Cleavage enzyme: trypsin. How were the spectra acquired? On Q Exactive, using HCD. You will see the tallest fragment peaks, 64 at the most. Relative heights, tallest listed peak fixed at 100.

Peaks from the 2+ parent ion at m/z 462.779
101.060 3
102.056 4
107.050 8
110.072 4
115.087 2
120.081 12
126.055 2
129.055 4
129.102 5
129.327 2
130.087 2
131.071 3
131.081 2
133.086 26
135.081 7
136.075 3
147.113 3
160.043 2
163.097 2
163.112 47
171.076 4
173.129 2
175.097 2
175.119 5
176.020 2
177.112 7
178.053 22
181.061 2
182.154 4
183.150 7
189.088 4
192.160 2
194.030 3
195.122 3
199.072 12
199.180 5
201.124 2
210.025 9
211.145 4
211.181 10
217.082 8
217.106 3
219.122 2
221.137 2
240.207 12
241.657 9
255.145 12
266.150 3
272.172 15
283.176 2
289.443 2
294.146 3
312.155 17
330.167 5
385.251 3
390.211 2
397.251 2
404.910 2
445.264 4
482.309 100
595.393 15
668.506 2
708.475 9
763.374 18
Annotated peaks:
- y1, 175.12
- y2, 272.17
- y4, 482.31
- y4^2, 241.66
- y5, 595.39
- y6, 708.48
- b2, 217.08
- b3, 330.17
- y2-NH3, 255.15
- b2-H2O, 199.07
- b3-H2O, 312.16
- a1, 102.06
- a2, 189.09
- SL-CO internal, 173.13
- LP-CO internal, 183.15
- SL internal, 201.12
- LP internal, 211.15
Best match: ESLLPIPR
Probability: 99%
Mods: none | Formula: C42H73N11O12 | Cleavages seen: 5 of 7 | Neutral mass: 923.543 Da | Order not shown by the fragments: E1-S2, P5-I6